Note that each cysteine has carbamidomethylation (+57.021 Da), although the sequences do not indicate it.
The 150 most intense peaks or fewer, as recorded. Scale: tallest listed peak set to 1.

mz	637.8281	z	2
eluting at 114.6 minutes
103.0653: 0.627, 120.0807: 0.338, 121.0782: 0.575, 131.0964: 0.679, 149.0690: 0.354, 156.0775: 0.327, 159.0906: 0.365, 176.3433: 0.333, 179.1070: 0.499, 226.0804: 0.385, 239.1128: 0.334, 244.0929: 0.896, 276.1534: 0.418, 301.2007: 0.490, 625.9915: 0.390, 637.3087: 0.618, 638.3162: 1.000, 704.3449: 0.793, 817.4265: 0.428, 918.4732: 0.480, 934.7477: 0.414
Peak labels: 276.1534 = y2, 704.3449 = y6, 817.4265 = y7, 918.4732 = y8, 244.0929 = b2, 226.0804 = b2-18
Best candidate: ENLTLGEIEEK (prob. 99%)
Molecular formula: C54H91N13O22
Calculated mass: 1273.6402 Da
Error: +1.2 ppm
Intensity explained: 32%
Cleavages seen: 5 of 10
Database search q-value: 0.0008
Protein's organism: Physcomitrium patens
Neutral mass: 1273.642 Da
Residues the ladder does not order: E1-N2, G6-E9, E10-K11

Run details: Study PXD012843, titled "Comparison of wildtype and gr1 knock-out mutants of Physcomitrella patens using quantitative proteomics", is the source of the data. Sample organism: Physcomitrium patens. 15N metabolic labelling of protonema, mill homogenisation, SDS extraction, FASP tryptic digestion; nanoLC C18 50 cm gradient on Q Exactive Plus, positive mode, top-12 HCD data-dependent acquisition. Recorded for this sample: material: protonema; treatment: low light; mixed genotypes: wild type background (plastid roGFP2 sensor line) and gr1 knockout. Proteins were digested with trypsin. Fragmentation used: HCD.